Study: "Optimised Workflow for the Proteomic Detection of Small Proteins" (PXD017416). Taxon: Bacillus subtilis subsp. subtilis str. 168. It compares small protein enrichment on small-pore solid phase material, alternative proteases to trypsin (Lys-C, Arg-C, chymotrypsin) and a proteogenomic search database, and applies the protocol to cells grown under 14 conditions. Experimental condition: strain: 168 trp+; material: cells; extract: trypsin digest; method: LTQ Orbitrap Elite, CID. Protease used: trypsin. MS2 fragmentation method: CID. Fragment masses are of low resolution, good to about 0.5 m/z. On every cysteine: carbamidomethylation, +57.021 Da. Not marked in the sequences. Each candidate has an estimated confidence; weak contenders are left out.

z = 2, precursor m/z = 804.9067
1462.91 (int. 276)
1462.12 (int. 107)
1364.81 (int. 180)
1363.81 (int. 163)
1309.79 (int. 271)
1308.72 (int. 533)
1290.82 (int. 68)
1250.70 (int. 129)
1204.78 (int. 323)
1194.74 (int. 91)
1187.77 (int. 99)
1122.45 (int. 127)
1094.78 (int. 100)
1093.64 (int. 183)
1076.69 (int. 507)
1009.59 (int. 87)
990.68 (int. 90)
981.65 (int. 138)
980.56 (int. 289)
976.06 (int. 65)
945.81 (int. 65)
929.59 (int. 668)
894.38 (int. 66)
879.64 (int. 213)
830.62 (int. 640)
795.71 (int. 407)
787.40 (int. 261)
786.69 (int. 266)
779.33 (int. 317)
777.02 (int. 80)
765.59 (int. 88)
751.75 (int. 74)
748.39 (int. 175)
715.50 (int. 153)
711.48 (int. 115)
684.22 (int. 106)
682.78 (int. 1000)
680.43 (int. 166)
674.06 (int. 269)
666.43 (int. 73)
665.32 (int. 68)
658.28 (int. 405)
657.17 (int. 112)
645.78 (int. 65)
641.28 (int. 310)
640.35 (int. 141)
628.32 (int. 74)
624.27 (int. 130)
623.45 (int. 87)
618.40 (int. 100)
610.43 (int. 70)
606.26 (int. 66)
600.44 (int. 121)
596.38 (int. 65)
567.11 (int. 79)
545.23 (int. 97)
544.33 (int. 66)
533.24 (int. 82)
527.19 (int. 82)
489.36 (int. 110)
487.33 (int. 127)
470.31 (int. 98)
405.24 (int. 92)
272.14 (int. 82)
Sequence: IMCQFVDDIQIVK
Conf.: 0.99
Modified residues: only the fixed ones
Monoisotopic mass: 1607.8051 Da
Mass error: -3.9 ppm
Explained intensity: 51%
Backbone bonds with an ion: 12 of 12
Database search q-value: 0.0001
Taxon: Bacillus subtilis
Observed mass: 1607.799 Da
Residues the ladder does not order: none
Peak identities: 487.33 is y4 | 600.44 is y5 | 715.50 is y6 | 830.62 is y7 | 929.59 is y8 | 1076.69 is y9 | 1204.78 is y10 | 1364.81 is y11 | 682.78 is y11^2 | 748.39 is y12^2 | 405.24 is b3 | 533.24 is b4 | 680.43 is b5 | 779.33 is b6 | 894.38 is b7 | 1009.59 is b8 | 1250.70 is b10 | 1363.81 is b11 | 1462.91 is b12 | 1187.77 is y10-NH3 | 674.06 is y11-H2O^2 | 795.71 is prec-H2O^2